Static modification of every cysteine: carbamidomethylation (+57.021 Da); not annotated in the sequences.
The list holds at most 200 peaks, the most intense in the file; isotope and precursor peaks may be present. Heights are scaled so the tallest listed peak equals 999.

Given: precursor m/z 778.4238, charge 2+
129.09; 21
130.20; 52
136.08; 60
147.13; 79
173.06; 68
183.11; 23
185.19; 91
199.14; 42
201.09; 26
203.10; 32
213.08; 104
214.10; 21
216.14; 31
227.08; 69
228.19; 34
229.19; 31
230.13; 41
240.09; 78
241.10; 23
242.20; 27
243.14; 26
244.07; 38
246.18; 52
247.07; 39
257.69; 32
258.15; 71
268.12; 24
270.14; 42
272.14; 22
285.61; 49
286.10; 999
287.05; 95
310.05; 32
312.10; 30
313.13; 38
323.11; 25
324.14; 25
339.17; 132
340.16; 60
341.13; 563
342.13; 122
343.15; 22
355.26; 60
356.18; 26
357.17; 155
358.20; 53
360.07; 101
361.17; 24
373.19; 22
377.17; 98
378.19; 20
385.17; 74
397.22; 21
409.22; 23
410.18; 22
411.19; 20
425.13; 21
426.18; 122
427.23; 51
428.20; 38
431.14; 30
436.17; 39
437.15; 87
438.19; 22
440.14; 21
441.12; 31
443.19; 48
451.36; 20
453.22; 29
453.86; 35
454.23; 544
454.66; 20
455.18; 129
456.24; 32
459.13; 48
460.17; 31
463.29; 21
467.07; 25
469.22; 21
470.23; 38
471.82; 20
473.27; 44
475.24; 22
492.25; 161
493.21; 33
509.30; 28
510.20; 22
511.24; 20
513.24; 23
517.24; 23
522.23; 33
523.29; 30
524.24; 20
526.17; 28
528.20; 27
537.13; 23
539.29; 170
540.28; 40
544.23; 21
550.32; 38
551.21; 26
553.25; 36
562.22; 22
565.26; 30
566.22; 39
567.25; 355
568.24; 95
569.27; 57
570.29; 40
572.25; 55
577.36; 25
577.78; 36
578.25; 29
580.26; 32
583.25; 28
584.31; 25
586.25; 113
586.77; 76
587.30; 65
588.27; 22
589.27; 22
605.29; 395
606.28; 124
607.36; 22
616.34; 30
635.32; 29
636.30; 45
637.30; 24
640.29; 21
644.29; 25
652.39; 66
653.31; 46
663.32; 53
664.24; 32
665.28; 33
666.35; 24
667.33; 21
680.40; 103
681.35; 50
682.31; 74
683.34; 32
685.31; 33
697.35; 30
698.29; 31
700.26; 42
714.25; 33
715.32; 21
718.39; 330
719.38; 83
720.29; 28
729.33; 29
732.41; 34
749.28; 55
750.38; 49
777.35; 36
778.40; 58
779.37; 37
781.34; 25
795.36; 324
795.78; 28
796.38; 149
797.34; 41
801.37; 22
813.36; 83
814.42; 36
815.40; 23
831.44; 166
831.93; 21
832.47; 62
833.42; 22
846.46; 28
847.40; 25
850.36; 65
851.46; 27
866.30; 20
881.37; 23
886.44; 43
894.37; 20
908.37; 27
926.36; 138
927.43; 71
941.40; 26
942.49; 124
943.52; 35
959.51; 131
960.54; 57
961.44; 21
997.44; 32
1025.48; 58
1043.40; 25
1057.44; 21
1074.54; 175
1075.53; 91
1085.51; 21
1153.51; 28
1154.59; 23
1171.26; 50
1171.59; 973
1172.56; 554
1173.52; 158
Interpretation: GDLVPDQLILDMVK - 99%
Modified residues: none; Mass error: +0.2 ppm; Matched intensity: 42%; Bonds covered: 12 of 13; Protein's organism: Trichodesmium erythraeum; Order not shown by the fragments: G1-D2
What each peak is:
m/z 147.13: y1
m/z 246.18: y2
m/z 377.17: y3
m/z 492.25: y4
m/z 605.29: y5
m/z 718.39: y6
m/z 831.44: y7
m/z 959.51: y8
m/z 1074.54: y9
m/z 1171.59: y10
m/z 586.25: y10++
m/z 173.06: b2
m/z 286.10: b3
m/z 385.17: b4
m/z 360.07: y3-NH3
m/z 813.36: y7-H2O
m/z 942.49: y8-NH3
m/z 268.12: b3-H2O
m/z 258.15: a3
m/z 357.17: a4
m/z 454.23: a5
m/z 361.17: y3-NH3 13C
m/z 378.19: y3 13C
m/z 493.21: y4 13C
m/z 606.28: y5 13C
m/z 719.38: y6 13C
m/z 943.52: y8-NH3 13C
m/z 960.54: y8 13C
m/z 1075.53: y9 13C
m/z 1172.56: y10 13C

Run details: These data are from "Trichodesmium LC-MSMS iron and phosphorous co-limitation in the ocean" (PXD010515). Biological source: Trichodesmium erythraeum IMS101. Sample conditions: strain: IMS101. Cleaved with trypsin. Mass spectrometer used: Orbitrap Fusion. Expect fragment mass errors of up to 0.5 m/z.